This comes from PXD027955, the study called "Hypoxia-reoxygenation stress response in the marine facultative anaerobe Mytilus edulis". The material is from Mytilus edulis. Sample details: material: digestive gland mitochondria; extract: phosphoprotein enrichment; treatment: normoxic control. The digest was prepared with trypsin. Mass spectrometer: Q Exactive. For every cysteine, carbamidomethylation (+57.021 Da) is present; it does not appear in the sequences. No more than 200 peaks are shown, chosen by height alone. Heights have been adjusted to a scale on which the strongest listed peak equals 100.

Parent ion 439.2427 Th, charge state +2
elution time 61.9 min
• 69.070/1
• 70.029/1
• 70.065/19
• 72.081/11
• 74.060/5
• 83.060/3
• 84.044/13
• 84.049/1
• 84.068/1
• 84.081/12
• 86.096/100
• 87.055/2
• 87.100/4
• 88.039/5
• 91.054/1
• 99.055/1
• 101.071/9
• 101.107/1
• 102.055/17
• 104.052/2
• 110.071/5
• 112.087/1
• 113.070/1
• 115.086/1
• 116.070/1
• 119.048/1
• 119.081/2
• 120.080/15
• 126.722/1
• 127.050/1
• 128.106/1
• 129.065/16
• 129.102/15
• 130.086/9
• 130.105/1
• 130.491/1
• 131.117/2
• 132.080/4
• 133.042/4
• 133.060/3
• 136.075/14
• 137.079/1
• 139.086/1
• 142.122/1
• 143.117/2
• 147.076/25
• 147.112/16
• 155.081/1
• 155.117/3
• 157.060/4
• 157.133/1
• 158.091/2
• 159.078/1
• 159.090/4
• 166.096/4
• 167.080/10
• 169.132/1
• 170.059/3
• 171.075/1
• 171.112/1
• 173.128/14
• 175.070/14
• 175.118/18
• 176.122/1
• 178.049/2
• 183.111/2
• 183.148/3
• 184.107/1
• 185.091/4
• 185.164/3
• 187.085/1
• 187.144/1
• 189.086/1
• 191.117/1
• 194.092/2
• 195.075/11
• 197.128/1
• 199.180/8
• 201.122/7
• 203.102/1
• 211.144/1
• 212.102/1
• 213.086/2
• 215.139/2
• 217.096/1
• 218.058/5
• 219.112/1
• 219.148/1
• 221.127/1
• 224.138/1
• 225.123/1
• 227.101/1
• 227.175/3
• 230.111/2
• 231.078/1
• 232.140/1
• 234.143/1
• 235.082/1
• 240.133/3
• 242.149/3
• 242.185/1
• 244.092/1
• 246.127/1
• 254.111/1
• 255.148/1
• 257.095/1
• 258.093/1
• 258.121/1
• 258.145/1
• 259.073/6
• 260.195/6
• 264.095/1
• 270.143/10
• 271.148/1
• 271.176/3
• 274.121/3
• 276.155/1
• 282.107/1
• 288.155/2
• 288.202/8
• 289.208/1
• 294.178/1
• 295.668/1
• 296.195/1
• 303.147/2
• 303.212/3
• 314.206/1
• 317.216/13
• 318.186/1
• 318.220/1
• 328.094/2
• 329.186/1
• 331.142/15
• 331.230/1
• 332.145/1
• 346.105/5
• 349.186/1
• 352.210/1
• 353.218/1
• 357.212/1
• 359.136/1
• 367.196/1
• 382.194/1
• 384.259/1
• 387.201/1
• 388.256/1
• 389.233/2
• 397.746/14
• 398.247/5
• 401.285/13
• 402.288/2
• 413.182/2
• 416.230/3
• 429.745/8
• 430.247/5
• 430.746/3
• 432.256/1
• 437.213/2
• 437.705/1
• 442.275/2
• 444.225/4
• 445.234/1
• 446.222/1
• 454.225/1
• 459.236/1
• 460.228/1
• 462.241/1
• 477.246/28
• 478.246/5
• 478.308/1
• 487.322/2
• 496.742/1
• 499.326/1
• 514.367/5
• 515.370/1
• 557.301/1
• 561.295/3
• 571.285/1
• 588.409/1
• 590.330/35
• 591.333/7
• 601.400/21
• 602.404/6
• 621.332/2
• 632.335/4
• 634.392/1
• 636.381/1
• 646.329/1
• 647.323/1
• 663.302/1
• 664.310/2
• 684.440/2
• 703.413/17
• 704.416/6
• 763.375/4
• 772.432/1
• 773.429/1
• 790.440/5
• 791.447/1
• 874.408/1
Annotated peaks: 147.112 -> y1 +K, 260.195 -> y2 +L, 317.216 -> y3 +G, 477.246 -> y4 +C, 590.330 -> y5 +L, 295.668 -> y5 2+, 703.413 -> y6 +L, 352.210 -> y6 2+, 790.440 -> y7 +S, 175.070 -> b2 +SS, 288.155 -> b3 +L, 129.102 -> y1-H2O, 130.086 -> y1-NH3, 242.185 -> y2-H2O, 459.236 -> y4-H2O, 772.432 -> y7-H2O, 157.060 -> b2-H2O, 270.143 -> b3-H2O, 147.076 -> a2, 296.195 -> int SLL-H2O, 314.206 -> int SLL, 331.142 -> int LCG, 387.201 -> int LLC, 444.225 -> int LLCG, 84.081 -> imm(K-NH3), 86.096 -> imm(L/I), 101.107 -> imm(K), 133.042 -> imm(C(cam)), 87.100 -> imm(L/I) M+1, 130.105 -> y1-H2O M+1, 271.148 -> b3-H2O M+1, 318.220 -> y3 M+1, 332.145 -> int LCG M+1, 478.246 -> y4 M+1, 591.333 -> y5 M+1, 704.416 -> y6 M+1, 773.429 -> y7-H2O M+1, 791.447 -> y7 M+1
First choice: SSLLCGLK, confident, 99%
Calculated monoisotopic mass: 876.4739 Da | Explained intensity: 43% | Backbone bonds with an ion: 7 of 7 | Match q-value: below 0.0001 | Order not shown by the fragments: none
Probably co-isolated: DPLTQMAEEKR (3+, m/z 439.88): 175.118 -> y1, 213.086 -> b2, 303.212 -> y2, 432.256 -> y3, 561.295 -> y4, 632.335 -> y5, 763.375 -> y6